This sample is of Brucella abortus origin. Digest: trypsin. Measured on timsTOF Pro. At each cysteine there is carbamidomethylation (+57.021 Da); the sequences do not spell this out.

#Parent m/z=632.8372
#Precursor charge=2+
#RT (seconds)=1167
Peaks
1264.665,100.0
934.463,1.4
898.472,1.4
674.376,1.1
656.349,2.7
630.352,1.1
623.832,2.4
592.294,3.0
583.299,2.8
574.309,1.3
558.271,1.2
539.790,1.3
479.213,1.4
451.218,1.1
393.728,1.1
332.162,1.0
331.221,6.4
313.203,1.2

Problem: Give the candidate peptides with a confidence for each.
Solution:
- VSYEIVQDRR (99%)

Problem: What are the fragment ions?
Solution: y2 (331.221), y4 (574.309), y6^2 (393.728), y8^2 (539.790), y9^2 (583.299), b4 (479.213), b5 (592.294), b8 (934.463), y5-NH3 (656.349), y7-NH3 (898.472), b3-H2O (332.162), a4 (451.218), prec-H2O^2 (623.832), prec (1264.665)